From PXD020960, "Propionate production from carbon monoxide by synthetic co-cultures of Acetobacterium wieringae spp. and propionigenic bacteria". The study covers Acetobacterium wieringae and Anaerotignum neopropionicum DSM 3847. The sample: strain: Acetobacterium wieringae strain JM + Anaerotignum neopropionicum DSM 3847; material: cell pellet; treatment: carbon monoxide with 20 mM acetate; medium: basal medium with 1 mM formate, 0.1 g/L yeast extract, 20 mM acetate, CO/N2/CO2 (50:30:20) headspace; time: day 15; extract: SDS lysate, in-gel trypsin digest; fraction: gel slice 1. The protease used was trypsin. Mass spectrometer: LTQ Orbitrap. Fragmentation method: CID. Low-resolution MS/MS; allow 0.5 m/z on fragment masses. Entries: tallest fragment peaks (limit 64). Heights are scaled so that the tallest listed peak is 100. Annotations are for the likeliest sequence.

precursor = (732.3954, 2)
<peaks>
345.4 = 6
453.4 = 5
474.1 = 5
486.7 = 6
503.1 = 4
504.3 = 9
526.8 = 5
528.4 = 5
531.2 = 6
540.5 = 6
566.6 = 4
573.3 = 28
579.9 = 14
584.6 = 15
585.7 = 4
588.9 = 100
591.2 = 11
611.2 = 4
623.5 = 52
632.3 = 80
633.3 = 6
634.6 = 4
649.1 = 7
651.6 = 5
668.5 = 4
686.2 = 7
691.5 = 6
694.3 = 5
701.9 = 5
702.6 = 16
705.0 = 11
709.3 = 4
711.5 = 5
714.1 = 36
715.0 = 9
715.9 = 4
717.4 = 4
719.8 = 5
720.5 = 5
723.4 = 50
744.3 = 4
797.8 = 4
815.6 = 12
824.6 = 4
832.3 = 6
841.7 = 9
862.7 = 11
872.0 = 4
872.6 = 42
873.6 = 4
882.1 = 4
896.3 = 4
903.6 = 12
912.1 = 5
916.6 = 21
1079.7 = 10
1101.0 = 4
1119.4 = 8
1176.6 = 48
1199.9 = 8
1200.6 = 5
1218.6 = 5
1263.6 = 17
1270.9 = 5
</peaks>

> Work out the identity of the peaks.
345.4 (y3); 573.3 (y5); 702.6 (y6); 815.6 (y7); 916.6 (y8); 1079.7 (y9); 540.5 (y9++); 1176.6 (y10); 588.9 (y10++); 1263.6 (y11); 632.3 (y11++); 1119.4 (b10); 1218.6 (b11); 579.9 (y10-H2O++); 623.5 (y11-H2O++); 744.3 (b7-H2O); 1200.6 (b11-H2O); 723.4 (p-H2O++)

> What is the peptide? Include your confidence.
{"SLSPYTLEEVVAR": "99%"}

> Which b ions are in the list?
b10 and b11.

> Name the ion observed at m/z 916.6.
m/z 916.6 represents y8, namely the last 8 residues (TLEEVVAR), charge 1+.

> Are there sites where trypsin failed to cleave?
None were missed.

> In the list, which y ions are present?
y3, y5, y6, y7, y8, y9, y10 and y11.